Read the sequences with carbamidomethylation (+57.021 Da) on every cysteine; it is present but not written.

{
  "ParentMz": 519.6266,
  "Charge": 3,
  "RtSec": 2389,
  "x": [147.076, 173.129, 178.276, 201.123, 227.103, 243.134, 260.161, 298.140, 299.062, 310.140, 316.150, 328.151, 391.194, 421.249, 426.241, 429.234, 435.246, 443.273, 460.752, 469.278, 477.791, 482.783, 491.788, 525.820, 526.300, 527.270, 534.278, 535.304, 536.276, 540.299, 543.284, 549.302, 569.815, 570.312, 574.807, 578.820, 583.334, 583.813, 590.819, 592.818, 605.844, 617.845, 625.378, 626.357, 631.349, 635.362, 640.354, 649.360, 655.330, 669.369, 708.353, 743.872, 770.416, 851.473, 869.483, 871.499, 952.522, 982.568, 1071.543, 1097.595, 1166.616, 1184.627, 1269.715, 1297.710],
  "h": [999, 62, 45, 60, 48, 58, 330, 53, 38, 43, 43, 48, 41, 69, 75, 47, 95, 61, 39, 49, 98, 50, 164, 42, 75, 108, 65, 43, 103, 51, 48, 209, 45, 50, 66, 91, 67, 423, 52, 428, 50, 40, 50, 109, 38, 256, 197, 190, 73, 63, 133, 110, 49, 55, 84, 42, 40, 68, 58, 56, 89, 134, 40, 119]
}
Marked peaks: y1 +Q 147.076; y2 +L 260.161; b4 443.273; b6 +PE 669.369; b7 +T 770.416; b8 +V 869.483; b8^2+ 435.246; b9 +I 982.568; b9^2+ 491.788; b10 +D 1097.595; b10^2+ 549.302; b11 +S 1184.627; b11^2+ 592.818; b12 +L 1297.710; b12^2+ 649.360; y2-17 243.134; b8-18 851.473; b9-18^2+ 482.783; b10-18^2+ 540.299; b11-18 1166.616; b11-18^2+ 583.813; b12-18^2+ 640.354; a12 1269.715; int(TV-28) 173.129; int(TV) 201.123; int(PE) 227.103; int(IDS-18) 298.140; int(PET-18) 310.140; int(IDS) 316.150; int(PET) 328.151; int(TVID) 429.234; int(PETVID) 655.330
First choice: RSAKPETVIDSLLQ
Confidence: 99%
Formula: C67H117N19O23
Explained intensity: 67%
Backbone bonds with an ion: 9 of 13

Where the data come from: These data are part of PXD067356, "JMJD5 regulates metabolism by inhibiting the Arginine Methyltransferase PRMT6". Species in the dataset: Homo sapiens and Mus musculus. Recorded for this sample: genotype: JMJD5 wild type. Digest: trypsin. Recorded with HCD fragmentation (instrument: Orbitrap Fusion Lumos).